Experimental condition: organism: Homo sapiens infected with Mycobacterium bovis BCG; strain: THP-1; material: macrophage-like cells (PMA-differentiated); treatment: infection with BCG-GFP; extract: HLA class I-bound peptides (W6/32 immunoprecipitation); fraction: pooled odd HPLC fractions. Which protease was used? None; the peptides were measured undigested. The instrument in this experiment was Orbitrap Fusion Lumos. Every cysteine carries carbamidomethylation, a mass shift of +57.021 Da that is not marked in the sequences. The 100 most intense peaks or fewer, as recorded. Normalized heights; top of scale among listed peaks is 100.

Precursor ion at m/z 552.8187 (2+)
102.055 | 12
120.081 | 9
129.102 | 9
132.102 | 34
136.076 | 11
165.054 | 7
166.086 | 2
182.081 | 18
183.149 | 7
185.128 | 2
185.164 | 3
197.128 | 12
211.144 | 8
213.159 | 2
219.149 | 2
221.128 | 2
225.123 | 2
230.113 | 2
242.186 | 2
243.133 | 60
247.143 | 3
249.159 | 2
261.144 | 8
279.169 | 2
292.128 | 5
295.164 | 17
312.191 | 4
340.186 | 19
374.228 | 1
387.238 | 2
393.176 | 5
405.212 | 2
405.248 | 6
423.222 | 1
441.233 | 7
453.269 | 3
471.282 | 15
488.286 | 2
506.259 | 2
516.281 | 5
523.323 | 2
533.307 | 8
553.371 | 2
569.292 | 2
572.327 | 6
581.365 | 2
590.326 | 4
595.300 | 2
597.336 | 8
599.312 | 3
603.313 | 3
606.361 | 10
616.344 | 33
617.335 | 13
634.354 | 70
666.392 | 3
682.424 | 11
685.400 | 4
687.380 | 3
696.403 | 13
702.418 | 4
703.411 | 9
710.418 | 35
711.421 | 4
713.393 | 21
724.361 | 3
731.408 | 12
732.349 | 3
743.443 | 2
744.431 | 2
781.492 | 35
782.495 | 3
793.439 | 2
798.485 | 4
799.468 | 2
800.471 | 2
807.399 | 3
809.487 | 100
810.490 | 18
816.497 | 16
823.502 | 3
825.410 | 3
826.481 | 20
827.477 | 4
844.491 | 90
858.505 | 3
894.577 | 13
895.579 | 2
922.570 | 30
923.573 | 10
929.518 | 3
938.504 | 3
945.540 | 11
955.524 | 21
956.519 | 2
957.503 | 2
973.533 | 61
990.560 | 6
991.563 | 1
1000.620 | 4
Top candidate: KLYQTPLEL - very high
Modifications: none; Calculated monoisotopic mass: 1103.6227 Da; Precursor error: +0.2 ppm; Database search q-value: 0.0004; Source protein: Nuclear pore complex protein Nup98-Nup96 (NUP98, P52948); Position in protein: 1213-1221; Residues whose order the peaks leave open: K1-L2
Fragment matches: 102.055 = immonium E | 132.102 = y1 | 136.076 = immonium Y | 183.149 = internal PL-CO | 211.144 = internal PL | 230.113 = internal QT | 242.186 = b2 | 243.133 = y2-H2O | 261.144 = y2 | 292.128 = internal YQ | 312.191 = internal TPL | 340.186 = internal PLE | 374.228 = y3 | 387.238 = b3-H2O | 393.176 = internal YQT | 405.212 = internal LYQ | 405.248 = b3 | 441.233 = internal TPLE | 453.269 = y4-H2O | 471.282 = y4 | 506.259 = internal LYQT | 516.281 = b4-NH3 | 533.307 = b4 | 572.327 = y5 | 606.361 = a5 | 616.344 = b5-H2O | 634.354 = b5 | 703.411 = a6 | 713.393 = b6-H2O | 731.408 = b6 | 816.497 = a7 | 826.481 = b7-H2O | 827.477 = b7-H2O 13C | 844.491 = b7 | 945.540 = a8 | 955.524 = b8-H2O | 956.519 = b8-H2O 13C | 973.533 = b8